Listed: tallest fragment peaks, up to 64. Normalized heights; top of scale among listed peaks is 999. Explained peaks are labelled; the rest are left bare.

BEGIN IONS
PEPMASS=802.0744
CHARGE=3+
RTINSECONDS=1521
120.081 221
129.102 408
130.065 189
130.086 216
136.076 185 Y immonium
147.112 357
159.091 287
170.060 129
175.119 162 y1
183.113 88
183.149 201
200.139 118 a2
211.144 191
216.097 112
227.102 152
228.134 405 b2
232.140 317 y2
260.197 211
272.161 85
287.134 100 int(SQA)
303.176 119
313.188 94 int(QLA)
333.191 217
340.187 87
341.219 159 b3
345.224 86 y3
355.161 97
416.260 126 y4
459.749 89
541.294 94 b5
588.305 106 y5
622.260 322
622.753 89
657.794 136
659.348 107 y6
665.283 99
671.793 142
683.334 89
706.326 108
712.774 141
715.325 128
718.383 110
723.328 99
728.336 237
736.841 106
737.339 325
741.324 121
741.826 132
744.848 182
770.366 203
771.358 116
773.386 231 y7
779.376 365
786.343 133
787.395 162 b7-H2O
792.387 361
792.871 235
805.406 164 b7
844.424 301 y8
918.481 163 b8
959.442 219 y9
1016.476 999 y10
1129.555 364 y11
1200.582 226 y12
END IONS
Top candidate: VQLAETYLSQAALGDANAD(+57.02)AIGR - fairly high, 90%
Mods: carbamidomethylation on D19
Elemental formula: C102H166N30O37
Precursor error: -0.7 ppm
Intensity explained: 40%
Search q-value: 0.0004
Precursor neutral mass: 2403.201 Da

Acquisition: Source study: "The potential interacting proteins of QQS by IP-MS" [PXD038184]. The sample analysed here came from Arabidopsis thaliana. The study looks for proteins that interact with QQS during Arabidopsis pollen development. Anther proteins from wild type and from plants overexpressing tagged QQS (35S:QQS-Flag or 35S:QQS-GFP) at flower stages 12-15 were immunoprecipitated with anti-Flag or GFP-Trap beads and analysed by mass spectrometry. Sample conditions: material: anthers; time: flower stage 12-15; extract: immunoprecipitate. Protease: trypsin. Fragmentation by HCD; spectra measured on LTQ.